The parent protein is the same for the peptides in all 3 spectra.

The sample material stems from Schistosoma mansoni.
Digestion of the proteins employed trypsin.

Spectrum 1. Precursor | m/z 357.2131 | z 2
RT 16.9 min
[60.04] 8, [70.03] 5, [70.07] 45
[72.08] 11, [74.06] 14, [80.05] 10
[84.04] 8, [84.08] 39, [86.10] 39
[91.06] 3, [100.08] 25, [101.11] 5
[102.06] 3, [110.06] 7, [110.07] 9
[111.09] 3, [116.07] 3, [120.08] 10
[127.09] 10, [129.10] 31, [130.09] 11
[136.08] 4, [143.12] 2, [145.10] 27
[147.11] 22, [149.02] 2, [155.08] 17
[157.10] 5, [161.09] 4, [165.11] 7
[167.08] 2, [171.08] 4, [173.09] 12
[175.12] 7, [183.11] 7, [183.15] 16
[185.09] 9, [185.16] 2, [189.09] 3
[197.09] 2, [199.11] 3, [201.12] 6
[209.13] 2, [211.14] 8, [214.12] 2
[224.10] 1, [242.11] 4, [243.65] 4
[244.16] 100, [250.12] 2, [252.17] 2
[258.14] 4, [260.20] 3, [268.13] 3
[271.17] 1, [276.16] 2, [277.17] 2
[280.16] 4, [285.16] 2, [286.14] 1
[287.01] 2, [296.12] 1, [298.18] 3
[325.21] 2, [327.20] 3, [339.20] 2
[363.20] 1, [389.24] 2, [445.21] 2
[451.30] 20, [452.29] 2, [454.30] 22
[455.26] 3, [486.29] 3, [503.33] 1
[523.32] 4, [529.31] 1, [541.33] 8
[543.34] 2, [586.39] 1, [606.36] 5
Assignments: 147.11: y1 +K, 244.16: y2 +P, 454.30: y4 +PI, 541.33: y5 +S, 271.17: y5(2+), 173.09: b2 +AT, 129.10: y1-H2O, 130.09: y1-NH3, 523.32: y5-H2O, 155.08: b2-H2O, 242.11: b3-H2O, 145.10: a2, 157.10: int SP-CO, 161.09: int TS-CO, 167.08: int SP-H2O, 171.08: int TS-H2O, 183.15: int PI-CO, 185.09: int SP, 189.09: int TS, 211.14: int PI, 268.13: int TSP-H2O, 280.16: int SPI-H2O, 286.14: int TSP, 298.18: int SPI, 60.04: S immonium, 70.07: P immonium, 74.06: T immonium, 84.08: K-NH3 immonium, 86.10: L/I immonium, 101.11: K immonium
Interpretation: ATSPIPK
Certainty: 90%
Alternative assignments: none

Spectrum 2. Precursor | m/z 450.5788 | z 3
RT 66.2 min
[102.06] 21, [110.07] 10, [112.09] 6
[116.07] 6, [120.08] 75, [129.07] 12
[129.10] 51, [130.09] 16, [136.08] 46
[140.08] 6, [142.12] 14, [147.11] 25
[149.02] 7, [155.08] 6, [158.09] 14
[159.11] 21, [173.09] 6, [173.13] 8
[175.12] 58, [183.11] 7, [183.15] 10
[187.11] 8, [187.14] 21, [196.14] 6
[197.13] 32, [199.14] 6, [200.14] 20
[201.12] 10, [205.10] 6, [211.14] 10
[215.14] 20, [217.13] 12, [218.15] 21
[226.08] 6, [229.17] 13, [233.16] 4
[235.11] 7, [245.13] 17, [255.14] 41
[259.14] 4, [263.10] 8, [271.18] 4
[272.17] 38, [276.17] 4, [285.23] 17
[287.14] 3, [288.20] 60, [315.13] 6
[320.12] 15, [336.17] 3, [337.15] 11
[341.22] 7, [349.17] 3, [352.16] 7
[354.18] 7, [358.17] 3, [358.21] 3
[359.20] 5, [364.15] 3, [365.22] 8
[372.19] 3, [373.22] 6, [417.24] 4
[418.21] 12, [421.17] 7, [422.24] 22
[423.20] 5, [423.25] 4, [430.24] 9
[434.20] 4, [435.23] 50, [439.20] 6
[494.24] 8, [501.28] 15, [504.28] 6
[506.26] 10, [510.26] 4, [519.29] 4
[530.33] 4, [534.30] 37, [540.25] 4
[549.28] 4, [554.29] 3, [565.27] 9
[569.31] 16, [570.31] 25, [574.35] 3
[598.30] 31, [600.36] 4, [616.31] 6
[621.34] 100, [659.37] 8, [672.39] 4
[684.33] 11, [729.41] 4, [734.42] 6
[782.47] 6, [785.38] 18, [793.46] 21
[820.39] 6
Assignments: 175.12: y1 +R, 272.17: y2 +P, 435.23: y3 +Y, 534.30: y4 +V, 621.34: y5 +S, 734.42: y6 +I, 372.19: b3 +ENK, 616.31: b5 +PF, 158.09: y1-NH3, 255.14: y2-NH3, 418.21: y3-NH3, 259.14: y4-NH3(2+), 359.20: y6-NH3(2+), 226.08: b2-H2O, 354.18: b3-H2O, 598.30: b5-H2O, 102.06: a1, 358.21: int PFI, 373.22: int KPF, 112.09: R-NH3 immonium, 120.08: F immonium, 136.08: Y immonium
Interpretation: ENKPFISVYPR
Certainty: 99%
Alternative assignments: none

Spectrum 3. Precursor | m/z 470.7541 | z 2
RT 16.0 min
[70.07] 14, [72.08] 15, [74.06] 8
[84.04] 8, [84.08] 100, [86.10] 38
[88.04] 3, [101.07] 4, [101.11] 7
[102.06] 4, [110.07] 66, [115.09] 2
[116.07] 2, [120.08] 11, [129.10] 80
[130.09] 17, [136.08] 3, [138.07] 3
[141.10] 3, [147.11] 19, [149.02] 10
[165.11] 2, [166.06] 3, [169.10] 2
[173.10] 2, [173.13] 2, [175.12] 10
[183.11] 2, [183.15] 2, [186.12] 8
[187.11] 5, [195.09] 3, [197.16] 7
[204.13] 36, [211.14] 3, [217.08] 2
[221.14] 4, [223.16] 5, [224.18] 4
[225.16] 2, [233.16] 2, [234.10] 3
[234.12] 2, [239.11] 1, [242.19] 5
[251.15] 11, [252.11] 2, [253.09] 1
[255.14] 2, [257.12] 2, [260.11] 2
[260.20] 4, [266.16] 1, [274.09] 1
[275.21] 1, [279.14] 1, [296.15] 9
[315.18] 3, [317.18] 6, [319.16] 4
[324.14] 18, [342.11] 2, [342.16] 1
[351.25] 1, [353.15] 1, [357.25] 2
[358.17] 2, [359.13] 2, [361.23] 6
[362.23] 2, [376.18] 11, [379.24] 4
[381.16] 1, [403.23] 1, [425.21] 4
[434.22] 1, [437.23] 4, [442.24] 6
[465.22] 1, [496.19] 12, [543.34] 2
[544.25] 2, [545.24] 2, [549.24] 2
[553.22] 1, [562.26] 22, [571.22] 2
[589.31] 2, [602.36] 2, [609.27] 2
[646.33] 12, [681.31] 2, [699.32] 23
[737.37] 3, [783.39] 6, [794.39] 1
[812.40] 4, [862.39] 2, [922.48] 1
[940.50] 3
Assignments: 147.11: y1 +K, 204.13: y2 +G, 319.16: y3 +D, 376.18: y4 +G, 562.26: y5 +W, 699.32: y6 +H, 812.40: y7 +L, 242.19: b2 +KL, 379.24: b3 +H, 737.37: b6 +WGD, 794.39: b7 +G, 129.10: y1-H2O, 130.09: y1-NH3, 186.12: y2-H2O, 187.11: y2-NH3, 358.17: y4-H2O, 544.25: y5-H2O, 681.31: y6-H2O, 224.18: b2-H2O, 225.16: b2-NH3, 361.23: b3-H2O, 101.11: a1, 351.25: a3, 940.50: prec, 359.13: int WGD, 437.23: int LHW, 496.19: int HWGD, 84.08: K-NH3 immonium, 86.10: L/I immonium, 88.04: D immonium, 110.07: H immonium
Interpretation: KLHWGDGK
Certainty: 99%
Alternative assignments: none

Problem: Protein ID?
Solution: Cytochrome c oxidase subunit 6A1, mitochondrial (G4VFB1).

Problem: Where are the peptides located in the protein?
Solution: ENKPFISVYPR (64-74), KLHWGDGK (78-85), ATSPIPK (102-108).

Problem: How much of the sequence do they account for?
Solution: 26 of 111 amino acid residues (23%).